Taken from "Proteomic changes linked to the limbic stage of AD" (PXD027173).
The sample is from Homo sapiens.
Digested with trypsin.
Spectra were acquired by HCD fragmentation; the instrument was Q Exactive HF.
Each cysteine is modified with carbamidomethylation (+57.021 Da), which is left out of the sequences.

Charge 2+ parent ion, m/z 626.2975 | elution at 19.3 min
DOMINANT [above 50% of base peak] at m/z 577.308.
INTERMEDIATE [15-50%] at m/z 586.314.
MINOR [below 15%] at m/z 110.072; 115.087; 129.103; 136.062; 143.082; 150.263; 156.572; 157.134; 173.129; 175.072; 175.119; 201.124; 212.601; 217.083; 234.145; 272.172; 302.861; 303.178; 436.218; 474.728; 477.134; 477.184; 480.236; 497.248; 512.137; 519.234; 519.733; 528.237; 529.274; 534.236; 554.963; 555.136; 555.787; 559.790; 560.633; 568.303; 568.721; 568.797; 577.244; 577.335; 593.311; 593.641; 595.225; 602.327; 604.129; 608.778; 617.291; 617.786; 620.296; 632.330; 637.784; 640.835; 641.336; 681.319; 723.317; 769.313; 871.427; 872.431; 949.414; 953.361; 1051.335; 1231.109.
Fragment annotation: y(1) = 175.119, y(3) = 303.178, y(5) = 529.274, y(10)++ = 534.236, b(7) = 723.317, b(9) = 949.414, a(2) = 157.134, p-H3PO4++ = 577.308, p-H2O++ = 617.291, p-NH3++ = 617.786
Candidate: ALGSARS[Phospho]PEGAR [0.65]; else ALGS[Phospho]ARSPEGAR [0.25]